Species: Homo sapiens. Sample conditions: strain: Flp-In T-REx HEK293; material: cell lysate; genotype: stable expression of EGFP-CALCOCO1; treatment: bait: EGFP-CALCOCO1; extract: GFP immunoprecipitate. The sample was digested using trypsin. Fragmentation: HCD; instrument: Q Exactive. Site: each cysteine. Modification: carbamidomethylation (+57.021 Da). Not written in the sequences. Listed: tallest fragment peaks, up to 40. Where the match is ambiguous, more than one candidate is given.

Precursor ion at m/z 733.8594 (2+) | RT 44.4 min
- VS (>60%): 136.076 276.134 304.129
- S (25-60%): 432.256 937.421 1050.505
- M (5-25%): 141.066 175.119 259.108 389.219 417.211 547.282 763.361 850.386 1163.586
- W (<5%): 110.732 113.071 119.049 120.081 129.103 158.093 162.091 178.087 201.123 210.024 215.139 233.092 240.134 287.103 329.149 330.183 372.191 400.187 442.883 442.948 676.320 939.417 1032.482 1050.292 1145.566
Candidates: {"(+26)-NYLLSSSEDGTVR": "more likely than not, 80%"}
Ions assigned:
113.071,a1
136.076,immonium Y
141.066,b1
158.093,y1-NH3
175.119,y1
201.123,internal LS
276.134,a2
287.103,b2-NH3
304.129,b2
389.219,a3
400.187,b3-NH3
417.211,b3
432.256,y4
547.282,y5
676.320,y6
763.361,y7
850.386,y8
937.421,y9
1032.482,y10-H2O
1050.505,y10
1145.566,y11-H2O
1163.586,y11